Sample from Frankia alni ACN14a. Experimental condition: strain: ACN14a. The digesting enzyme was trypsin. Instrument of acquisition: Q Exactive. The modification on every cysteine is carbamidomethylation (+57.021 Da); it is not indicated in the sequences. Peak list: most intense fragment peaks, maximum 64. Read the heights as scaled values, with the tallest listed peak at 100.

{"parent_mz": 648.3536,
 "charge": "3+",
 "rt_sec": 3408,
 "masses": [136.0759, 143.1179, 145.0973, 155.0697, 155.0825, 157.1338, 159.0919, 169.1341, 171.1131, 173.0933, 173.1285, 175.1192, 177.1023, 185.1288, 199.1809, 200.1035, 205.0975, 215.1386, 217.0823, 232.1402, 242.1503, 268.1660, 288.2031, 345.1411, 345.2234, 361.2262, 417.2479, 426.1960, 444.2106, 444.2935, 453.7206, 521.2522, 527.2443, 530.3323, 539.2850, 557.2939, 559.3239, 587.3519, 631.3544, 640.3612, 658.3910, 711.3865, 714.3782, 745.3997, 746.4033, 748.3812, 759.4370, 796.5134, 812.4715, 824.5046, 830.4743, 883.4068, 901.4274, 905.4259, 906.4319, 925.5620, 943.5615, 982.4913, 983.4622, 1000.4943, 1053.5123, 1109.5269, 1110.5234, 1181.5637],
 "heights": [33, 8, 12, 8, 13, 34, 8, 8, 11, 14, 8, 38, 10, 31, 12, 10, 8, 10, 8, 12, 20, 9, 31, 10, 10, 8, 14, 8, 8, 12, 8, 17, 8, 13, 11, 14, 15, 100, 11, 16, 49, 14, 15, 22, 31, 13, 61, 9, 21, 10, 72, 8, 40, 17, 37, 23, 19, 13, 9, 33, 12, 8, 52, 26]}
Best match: LGSEGLTAGDVIATAGIELR (confident)
PTMs: none
Precursor mass error: +1.0 ppm
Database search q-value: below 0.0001
Protein match: Hydrolase (FRAAL6554, Q0RBK7)
Species: Frankia alni
Observed mass: 1942.039 Da
Ions assigned: 143.1179 is a2, 145.0973 is internal-TA-CO, 155.0825 is internal-TA-H2O, 157.1338 is internal-IA-CO, 171.1131 is b2, 173.0933 is internal-TA, 175.1192 is y1, 185.1288 is internal-IA, 215.1386 is internal-LT, 217.0823 is internal-SE, 242.1503 is internal-AGI, 288.2031 is y2, 345.1411 is internal-TAGD, 417.2479 is y3, 426.1960 is b5-H2O, 444.2106 is b5, 530.3323 is y4, 539.2850 is b6-H2O, 557.2939 is b6, 587.3519 is y5, 658.3910 is y6, 759.4370 is y7, 812.4715 is y8-H2O, 830.4743 is y8, 901.4274 is b10, 943.5615 is y9, 982.4913 is b11-H2O, 1000.4943 is b11